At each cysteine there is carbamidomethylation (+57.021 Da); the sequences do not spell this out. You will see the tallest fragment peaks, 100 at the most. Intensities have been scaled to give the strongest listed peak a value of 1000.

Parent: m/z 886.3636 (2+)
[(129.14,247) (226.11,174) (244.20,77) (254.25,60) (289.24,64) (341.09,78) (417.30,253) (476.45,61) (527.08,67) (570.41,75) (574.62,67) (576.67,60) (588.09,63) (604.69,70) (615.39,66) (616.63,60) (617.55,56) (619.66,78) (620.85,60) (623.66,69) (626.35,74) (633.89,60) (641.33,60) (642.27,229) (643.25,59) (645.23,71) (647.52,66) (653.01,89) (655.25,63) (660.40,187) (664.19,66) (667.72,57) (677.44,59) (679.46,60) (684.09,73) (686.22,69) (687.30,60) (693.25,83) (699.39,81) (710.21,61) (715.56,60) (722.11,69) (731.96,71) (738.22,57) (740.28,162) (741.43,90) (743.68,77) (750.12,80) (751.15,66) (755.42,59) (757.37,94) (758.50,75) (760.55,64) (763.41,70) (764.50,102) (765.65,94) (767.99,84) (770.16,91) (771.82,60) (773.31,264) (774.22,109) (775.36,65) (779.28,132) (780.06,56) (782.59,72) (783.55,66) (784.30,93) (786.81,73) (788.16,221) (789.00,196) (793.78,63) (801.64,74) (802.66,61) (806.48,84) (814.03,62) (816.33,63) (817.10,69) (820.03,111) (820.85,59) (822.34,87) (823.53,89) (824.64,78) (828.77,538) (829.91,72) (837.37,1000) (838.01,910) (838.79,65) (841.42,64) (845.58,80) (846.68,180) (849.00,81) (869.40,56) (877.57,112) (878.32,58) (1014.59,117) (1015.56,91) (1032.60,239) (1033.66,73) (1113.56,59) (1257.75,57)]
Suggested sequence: RS[Phospho]DGEDGSLDQDNRK [near certain, 99%]
PTMs: phosphorylation on S2
Theoretical neutral mass: 1770.7170 Da
Mass error: -2.5 ppm
Explained intensity: 32%
Order taken from the database: R1-D6, G7-D10, Q11-D12, N13-K15
Interpreted peaks: 129.14 is a1+ or y1-H2O+, 226.11 is b2-H3PO4+, 341.09 is b3-H3PO4+, 417.30 is y3+, 527.08 is b5-H3PO4+, 642.27 is b6-H3PO4+, 643.25 is b6-H3PO4+ isotope, 660.40 is y5+, 699.39 is b7-H3PO4+, 740.28 is b6+, 741.43 is b6+ isotope, 757.37 is y6-H2O+, 764.50 is b14-H3PO4++, 779.28 is b7-H2O+, 837.37 is precursor-H3PO4++, 877.57 is precursor-H2O++, 1014.59 is b10-H3PO4+ or y9-H2O+, 1032.60 is y9+, 1033.66 is y9+ isotope

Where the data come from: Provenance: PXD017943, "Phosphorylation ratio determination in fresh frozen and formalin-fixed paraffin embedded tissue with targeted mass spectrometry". Sample from Homo sapiens. Recorded for this sample: material: fresh frozen brain tissue; clinical group: normal brain. Instrument for these spectra: Orbitrap Fusion Lumos. Low-resolution MS/MS; allow 0.5 m/z on fragment masses.